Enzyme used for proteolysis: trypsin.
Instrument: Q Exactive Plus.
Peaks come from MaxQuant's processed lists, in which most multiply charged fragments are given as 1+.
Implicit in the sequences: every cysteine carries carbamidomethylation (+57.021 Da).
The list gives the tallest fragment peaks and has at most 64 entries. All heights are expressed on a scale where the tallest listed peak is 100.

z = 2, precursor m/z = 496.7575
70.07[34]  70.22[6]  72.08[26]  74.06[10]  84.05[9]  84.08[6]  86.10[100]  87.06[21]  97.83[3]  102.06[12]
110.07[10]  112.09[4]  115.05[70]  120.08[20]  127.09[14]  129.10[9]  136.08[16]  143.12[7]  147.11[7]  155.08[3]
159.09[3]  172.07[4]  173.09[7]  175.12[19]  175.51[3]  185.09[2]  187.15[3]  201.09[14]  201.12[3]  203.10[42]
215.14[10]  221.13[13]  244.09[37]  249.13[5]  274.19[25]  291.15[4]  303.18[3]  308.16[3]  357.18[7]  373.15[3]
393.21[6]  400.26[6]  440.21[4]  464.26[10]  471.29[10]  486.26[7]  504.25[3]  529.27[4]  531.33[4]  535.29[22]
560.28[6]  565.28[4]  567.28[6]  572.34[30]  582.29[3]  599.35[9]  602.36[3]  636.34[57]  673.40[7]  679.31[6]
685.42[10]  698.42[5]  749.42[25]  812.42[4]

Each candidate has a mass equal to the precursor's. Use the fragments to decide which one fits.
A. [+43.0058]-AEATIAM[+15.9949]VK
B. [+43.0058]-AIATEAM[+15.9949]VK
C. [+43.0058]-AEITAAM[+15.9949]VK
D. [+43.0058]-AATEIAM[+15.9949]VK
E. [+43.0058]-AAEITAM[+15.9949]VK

(C)
b and y ions matched to peaks: 6 for A, 4 for B, 9 for C, 4 for D and 4 for E.

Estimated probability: 85%
Peak labels: 72.08 [imm(V)], 74.06 [imm(T)], 84.05 [imm(E-H2O)], 84.08 [imm(K-NH3)], 86.10 [imm(L/I)], 87.06 [a1], 102.06 [imm(E)], 115.05 [b1], 129.10 [y1-H2O], 147.11 [y1], 155.08 [internal TA-H2O], 173.09 [internal TA], 187.15 [internal IT-CO], 215.14 [internal IT], 244.09 [b2], 357.18 [b3], 393.21 [y3], 400.26 [y4-CH4SO], 440.21 [b4-H2O], 464.26 [y4], 471.29 [y5-CH4SO], 535.29 [y5], 572.34 [y6-CH4SO], 582.29 [b6-H2O], 636.34 [y6], 749.42 [y7]